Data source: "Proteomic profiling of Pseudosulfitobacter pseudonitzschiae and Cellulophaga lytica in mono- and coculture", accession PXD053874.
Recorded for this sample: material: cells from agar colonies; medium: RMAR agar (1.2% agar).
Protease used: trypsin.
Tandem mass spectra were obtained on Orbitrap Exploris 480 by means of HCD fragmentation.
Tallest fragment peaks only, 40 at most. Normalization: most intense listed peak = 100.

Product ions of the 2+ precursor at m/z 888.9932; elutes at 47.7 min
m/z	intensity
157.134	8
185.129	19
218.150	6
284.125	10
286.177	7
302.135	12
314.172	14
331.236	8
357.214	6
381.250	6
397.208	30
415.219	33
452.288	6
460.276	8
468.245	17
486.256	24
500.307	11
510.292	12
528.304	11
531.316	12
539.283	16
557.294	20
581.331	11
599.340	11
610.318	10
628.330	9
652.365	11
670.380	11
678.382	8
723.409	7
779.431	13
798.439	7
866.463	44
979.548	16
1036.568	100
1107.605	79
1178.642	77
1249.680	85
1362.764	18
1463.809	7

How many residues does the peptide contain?
Number of residues: 18.

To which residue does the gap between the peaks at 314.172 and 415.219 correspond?
The spacing comes out at 101.047. That corresponds to threonine (T), residue mass 101.048.

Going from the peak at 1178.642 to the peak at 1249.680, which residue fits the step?
The residue mass of alanine (A) is 71.037, which matches the gap of 71.038.

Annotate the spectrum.
218.150: y2
331.236: y3
460.276: y4
531.316: y5
678.382: y6
779.431: y7
866.463: y8
979.548: y9
1036.568: y10
1107.605: y11
1178.642: y12
1249.680: y13
1362.764: y14
1463.809: y15
185.129: b2
314.172: b3
415.219: b4
528.304: b5
599.340: b6
670.380: b7
798.439: b9
397.208: b4-H2O
510.292: b5-H2O
581.331: b6-H2O
652.365: b7-H2O
723.409: b8-H2O
157.134: a2
286.177: a3
500.307: a5
284.125: int(AET-H2O)
302.135: int(AET)
357.214: int(TLAA)

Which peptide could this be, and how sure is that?
IAETLAAAGISTFAELAK (prob. 0.99)